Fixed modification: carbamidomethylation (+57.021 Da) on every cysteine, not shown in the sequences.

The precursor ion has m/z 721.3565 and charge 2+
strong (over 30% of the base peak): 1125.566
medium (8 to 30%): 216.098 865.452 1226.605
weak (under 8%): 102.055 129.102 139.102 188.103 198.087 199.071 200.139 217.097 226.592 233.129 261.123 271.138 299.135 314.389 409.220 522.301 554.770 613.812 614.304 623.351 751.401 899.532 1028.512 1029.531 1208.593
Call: NTTPYNQTIYAR
P(correct): 0.99
Next best: nothing close
Chemical formula: C63H96N18O21
Calculated mass: 1440.6997 Da
Error: -0.9 ppm
Explained intensity: 89%
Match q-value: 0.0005
Explained peaks: 409.220 (y3) | 522.301 (y4) | 623.351 (y5) | 751.401 (y6) | 865.452 (y7) | 1028.512 (y8) | 1125.566 (y9) | 1226.605 (y10) | 613.812 (y10 2+) | 216.098 (b2) | 554.770 (y9-NH3 2+) | 1208.593 (y10-H2O) | 198.087 (b2-H2O) | 199.071 (b2-NH3) | 299.135 (b3-H2O) | 188.103 (a2) | 233.129 (PY-CO internal) | 261.123 (PY internal)

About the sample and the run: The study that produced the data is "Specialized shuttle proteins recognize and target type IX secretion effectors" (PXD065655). Source species: Flavobacterium johnsoniae. Sample details: strain: CJ1827 (streptomycin-resistant derivative of ATCC 17061); material: cell lysate; medium: Casitone Yeast Extract (CYE); extract: anti-GFP co-immunoprecipitation after DSSO cross-linking. Protease for the digest: trypsin. These spectra were measured on Q Exactive Plus. The software merged each recognised isotope cluster into one peak at charge 1.